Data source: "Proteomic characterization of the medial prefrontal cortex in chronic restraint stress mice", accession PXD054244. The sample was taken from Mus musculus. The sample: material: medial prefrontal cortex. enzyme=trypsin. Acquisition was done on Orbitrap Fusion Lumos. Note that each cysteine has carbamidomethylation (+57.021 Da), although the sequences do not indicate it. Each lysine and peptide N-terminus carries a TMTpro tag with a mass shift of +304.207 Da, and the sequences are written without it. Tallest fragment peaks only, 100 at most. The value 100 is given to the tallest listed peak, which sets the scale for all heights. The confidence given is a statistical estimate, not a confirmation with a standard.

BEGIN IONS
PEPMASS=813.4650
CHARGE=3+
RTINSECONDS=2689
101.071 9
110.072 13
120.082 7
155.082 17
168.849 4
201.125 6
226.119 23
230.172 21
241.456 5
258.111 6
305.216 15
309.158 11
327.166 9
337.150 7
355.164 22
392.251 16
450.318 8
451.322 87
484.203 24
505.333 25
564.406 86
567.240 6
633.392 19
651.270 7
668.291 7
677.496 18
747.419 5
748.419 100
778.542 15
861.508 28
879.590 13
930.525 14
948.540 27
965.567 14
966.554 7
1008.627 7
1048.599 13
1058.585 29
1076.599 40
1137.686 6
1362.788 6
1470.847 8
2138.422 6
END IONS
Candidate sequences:
* SLQDLSQPGAEETTLLK (99%)
Mods: only the fixed ones
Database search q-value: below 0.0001
Source protein: MKIAA0297 protein (Tecpr2, Q6ZQE1)
Residues: 800-816
Neutral mass: 2437.373 Da
Peak assignments: 101.071 is Imm-Q; 155.082 is internal PG; 201.125 is internal LS; 226.119 is internal QP; 258.111 is internal GAE; 305.216 is intact tag; 355.164 is internal PGAE; 392.251 is b1+; 451.322 is y1+; 505.333 is b2+; 564.406 is y2+; 633.392 is b3+; 677.496 is y3+; 748.419 is b4+; 778.542 is y4+; 861.508 is b5+; 879.590 is y5+; 930.525 is b6-H2O+; 948.540 is b6+; 1008.627 is y6+; 1048.599 is a7+; 1058.585 is b7-H2O+; 1076.599 is b7+; 1137.686 is y7+; 1362.788 is y10+